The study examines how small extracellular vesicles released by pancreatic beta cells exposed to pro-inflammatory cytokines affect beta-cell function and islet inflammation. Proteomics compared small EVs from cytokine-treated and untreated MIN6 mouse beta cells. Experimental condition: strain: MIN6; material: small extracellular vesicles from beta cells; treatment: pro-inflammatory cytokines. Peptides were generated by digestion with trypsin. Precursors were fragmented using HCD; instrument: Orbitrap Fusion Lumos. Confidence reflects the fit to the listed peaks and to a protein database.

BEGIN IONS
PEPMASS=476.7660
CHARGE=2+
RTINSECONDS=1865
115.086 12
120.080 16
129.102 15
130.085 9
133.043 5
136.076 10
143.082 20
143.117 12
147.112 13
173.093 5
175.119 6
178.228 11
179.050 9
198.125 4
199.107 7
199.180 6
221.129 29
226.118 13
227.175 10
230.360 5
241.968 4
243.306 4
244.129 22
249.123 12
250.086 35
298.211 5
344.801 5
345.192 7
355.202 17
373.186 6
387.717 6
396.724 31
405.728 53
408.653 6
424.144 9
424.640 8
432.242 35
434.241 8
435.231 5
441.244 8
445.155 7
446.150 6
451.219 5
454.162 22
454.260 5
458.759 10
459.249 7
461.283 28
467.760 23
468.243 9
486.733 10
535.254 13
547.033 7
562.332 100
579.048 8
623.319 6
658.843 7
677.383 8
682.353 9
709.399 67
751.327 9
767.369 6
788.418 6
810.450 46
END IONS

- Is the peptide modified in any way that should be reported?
  No modifications to list.

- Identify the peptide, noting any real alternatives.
  1. AATFTSARK - confident

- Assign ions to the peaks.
  115.086 a2
120.080 imm. F
129.102 y1-18
130.085 y1-17
143.082 b2
147.112 y1
173.093 internal AT
221.129 internal TF-28
226.118 b3-18
244.129 b3
249.123 internal TF
355.202 y6^2
373.186 b4-18
396.724 y7-18^2
405.728 y7^2
432.242 y8-18^2
441.244 y8^2
461.283 y4
467.760 p-18^2
468.243 p-17^2
562.332 y5
709.399 y6
788.418 b8-18
810.450 y7

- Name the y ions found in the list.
  y1, y4, y5, y6, y7 and y8.

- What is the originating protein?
  Alpha-2-macroglobulin (A2M, Q7SIH1, Bos taurus), residues 1303 to 1311.